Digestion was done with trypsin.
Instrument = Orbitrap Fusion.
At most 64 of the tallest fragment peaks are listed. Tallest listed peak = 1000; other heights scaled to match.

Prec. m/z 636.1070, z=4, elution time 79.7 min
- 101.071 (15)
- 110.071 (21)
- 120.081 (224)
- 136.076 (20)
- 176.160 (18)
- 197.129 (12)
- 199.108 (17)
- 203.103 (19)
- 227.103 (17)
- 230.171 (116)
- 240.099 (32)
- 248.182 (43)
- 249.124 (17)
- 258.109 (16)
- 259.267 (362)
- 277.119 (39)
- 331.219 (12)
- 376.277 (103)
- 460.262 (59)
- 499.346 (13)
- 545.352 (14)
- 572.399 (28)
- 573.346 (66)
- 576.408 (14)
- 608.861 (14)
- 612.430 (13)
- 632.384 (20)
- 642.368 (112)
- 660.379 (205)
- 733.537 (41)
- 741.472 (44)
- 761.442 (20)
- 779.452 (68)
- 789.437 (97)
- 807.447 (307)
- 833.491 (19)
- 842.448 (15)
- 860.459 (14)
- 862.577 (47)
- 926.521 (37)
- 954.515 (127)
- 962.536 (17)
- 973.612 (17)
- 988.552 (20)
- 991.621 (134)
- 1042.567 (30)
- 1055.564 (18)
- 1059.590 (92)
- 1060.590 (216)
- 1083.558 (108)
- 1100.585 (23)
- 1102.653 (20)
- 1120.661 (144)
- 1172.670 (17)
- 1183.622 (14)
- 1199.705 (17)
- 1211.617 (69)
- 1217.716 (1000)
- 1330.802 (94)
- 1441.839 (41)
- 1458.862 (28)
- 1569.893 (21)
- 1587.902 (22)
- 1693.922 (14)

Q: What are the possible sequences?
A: [TMT6plex]-TELSFFEQLPEEEK[TMT6plex]K[TMT6plex]
Est. probability: 99%

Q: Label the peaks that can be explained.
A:
- y(6), 1217.72
- b(5), 807.45
- immonium F, 120.08
- b(4), 660.38
- y(5), 1120.66
- y(4), 991.62
- b(6), 954.52
- intact tag, 230.17
- b(4)-H2O, 642.37
- b(7), 1083.56
- y(1), 376.28
- b(5)-H2O, 789.44
- y(7), 1330.80
- b(8), 1211.62
- a(5), 779.45
- b(3), 573.35
- b(2), 460.26
- y(3), 862.58
- y(8)-NH3, 1441.84
- y(2), 733.54
- internal FE, 277.12
- a(6), 926.52
- internal EQ-H2O, 240.10
- y(8), 1458.86
- y(9), 1587.90
- y(9)-H2O, 1569.89
- y(5)-H2O, 1102.65
- a(4), 632.38
- a(7), 1055.56
- y(4)-H2O, 973.61
- internal FE-CO, 249.12
- internal PE-CO, 199.11
- y(6)-H2O, 1199.71
- internal PE, 227.10
- internal EQ, 258.11
- immonium Q, 101.07
- internal PEEEK[TMT6plex], 842.45
- a(8), 1183.62
- a(3), 545.35
- b(1), 331.22

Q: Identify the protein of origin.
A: HPr kinase/phosphorylase (hprK, O34483), residues 58 to 72.

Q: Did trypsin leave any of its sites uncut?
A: 1 altogether: after K14.

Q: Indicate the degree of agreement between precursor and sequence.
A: Computed m/z 636.1068, giving +0.3 ppm error.

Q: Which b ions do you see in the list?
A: b1, b2, b3, b4, b5, b6, b7 and b8.